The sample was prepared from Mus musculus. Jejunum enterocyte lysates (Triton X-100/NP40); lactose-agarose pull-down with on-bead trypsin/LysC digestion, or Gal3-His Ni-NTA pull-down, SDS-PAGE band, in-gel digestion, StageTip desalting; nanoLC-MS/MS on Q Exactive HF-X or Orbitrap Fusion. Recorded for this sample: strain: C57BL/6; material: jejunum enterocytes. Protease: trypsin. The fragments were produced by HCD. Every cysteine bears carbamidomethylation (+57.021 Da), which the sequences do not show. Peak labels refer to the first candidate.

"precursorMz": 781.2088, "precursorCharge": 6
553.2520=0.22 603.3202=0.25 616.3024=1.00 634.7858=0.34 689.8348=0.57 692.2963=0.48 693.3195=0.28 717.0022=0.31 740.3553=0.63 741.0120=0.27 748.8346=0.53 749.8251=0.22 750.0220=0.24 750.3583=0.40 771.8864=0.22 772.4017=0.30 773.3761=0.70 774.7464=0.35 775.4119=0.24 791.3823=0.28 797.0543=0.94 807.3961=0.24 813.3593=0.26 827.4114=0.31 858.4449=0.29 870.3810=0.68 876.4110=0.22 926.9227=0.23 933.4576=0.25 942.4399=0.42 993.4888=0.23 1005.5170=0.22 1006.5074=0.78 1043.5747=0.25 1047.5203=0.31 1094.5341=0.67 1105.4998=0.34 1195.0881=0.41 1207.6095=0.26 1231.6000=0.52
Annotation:
603.3202: y5
827.4114: y7
942.4399: y8
1105.4998: y9
553.2520: y9 2+
634.7858: y10 2+
692.2963: y11 2+
748.8346: y12 2+
813.3593: y13 2+
870.3810: y14 2+
926.9227: y15 2+
773.3761: b20 3+
1195.0881: b21 2+
797.0543: b21 3+
Candidate: (ac)-KHEAFESDLAAHQDRVEQIAAIAQELNELDYYDSHNVNTR [doubtful, 25%]
Neutral mass: 4681.209 Da